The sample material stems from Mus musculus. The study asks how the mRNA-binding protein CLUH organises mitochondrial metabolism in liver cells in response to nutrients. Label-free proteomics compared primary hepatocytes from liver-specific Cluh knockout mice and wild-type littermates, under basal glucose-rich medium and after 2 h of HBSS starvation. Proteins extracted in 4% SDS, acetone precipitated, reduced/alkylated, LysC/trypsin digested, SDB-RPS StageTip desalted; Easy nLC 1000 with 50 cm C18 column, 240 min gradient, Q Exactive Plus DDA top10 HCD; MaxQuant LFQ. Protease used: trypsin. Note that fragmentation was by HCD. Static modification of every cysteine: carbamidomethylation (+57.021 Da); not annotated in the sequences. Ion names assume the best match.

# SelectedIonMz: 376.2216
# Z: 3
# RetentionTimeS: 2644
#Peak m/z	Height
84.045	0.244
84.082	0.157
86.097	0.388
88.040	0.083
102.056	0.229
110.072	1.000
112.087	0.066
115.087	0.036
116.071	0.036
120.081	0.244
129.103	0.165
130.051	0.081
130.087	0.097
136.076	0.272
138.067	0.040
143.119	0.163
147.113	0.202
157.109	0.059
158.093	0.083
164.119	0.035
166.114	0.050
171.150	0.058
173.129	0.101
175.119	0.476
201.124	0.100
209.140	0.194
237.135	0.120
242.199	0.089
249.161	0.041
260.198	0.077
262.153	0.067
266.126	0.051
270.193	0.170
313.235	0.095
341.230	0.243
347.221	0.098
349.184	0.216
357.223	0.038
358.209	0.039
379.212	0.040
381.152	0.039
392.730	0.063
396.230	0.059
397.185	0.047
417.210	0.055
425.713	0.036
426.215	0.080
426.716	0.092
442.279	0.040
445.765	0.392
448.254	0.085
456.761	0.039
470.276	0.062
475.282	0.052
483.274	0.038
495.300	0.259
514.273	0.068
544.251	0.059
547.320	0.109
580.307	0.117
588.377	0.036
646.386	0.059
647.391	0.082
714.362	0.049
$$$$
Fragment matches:
175.119: y1
166.114: y2++
396.230: y6++
445.765: y7++
495.300: y8++
237.135: b2
483.274: b4
157.109: y1-H2O
158.093: y1-NH3
514.273: y4-NH3
209.140: a2
470.276: internal IAQ(deam)R
86.097: imm. L/I
110.072: imm. H
112.087: imm. R-NH3
120.081: imm. F
Likeliest peptide: HVVFIAQ(deam)RR (98%)
Molecular formula: C51H83N17O12 | Error: +2.0 ppm | Bond coverage: 6 of 8 | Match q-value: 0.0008 | Neutral mass: 1125.643 Da | Order taken from the database: I5-Q7